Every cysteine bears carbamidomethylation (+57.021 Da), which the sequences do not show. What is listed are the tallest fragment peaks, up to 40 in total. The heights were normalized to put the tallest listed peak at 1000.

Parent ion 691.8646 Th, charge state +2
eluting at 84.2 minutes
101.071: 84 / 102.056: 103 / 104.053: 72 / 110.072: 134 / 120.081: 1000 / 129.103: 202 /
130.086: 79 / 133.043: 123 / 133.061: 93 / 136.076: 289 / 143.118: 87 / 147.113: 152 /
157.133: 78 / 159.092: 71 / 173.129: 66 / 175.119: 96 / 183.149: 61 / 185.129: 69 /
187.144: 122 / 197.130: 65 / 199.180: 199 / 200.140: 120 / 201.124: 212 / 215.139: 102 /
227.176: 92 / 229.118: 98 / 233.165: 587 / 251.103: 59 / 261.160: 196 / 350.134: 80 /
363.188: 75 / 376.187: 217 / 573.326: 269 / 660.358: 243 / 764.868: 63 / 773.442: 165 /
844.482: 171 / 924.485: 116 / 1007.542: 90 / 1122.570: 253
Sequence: FLDYALSPLTDK
Est. probability: 0.99
Competing matches: none found
Modified residues: none
Bonds covered: 8 of 11
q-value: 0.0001
From protein: Ankyrin repeat protein 1 (GL50803_0016390, A0A644F2P7)
Position in protein: 943-954
Species: Giardia intestinalis
Precursor neutral mass: 1381.715 Da
Order not fixed by the main ion series: F1-L2, P8-L9, T10-D11
Identified fragments:
F immonium	120.081
y(1)-H2O	129.103
y(1)-NH3	130.086
Y immonium	136.076
y(1)	147.113
internal-AL-CO	157.133
internal-LS-CO	173.129
internal-AL	185.129
internal-LT-CO	187.144
internal-LT-H2O	197.130
internal-LS	201.124
internal-LT	215.139
internal-LD	229.118
a(2)	233.165
b(2)	261.160
internal-DYA	350.134
y(3)	363.188
b(3)	376.187
y(5)	573.326
y(6)	660.358
y(7)	773.442
y(8)	844.482
y(9)	1007.542
y(10)	1122.570

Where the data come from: Organism of origin: Giardia lamblia ATCC 50803. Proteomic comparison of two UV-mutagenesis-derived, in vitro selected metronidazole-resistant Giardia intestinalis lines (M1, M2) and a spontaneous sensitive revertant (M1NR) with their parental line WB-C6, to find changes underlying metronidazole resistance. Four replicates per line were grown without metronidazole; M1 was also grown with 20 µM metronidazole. The protease here was trypsin. How were the spectra acquired? On Q Exactive Plus, using HCD.